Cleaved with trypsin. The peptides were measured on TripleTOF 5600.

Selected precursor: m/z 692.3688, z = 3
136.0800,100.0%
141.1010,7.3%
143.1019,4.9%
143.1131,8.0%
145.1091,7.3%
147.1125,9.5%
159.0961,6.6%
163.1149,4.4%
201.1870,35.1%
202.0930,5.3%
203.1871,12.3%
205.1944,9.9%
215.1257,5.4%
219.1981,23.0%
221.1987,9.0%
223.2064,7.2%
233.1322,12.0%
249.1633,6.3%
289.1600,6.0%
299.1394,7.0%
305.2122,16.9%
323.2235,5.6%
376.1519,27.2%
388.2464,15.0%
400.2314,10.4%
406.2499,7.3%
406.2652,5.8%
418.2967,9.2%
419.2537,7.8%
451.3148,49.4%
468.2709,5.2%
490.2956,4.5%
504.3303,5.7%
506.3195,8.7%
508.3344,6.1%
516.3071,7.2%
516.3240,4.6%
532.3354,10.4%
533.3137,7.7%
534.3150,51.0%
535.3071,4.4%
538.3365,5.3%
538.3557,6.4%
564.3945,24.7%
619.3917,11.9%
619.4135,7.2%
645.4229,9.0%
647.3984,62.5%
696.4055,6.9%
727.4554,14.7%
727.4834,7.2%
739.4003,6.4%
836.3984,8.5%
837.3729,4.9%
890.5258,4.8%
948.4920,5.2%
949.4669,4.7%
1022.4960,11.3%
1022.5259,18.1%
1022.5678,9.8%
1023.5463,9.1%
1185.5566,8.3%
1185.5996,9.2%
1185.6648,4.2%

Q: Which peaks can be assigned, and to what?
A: 647.3984 (b3+) | 534.3150 (b2+) | 451.3148 (y1+) | 564.3945 (y2+) | 1022.5259 (b6+) | 305.2122 (cleaved tag) | 727.4554 (y3+) | 1185.5996 (b7+) | 506.3195 (a2+) | 619.4135 (a3+) | 516.3071 (b2-H2O+) | 406.2652 (b1+) | 890.5258 (y4+)

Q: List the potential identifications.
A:
1. [iTRAQ8plex]-TQLPYDYYYLK[iTRAQ8plex] | very high, 99%

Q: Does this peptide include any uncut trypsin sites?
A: No missed cleavages.

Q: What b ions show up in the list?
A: b1, b2, b3, b6 and b7.

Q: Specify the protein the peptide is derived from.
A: Transmembrane 9 superfamily member (Ahy_B09g095194, A0A444XD67), residues 139 to 149; it is shared, with other genes numbering 2.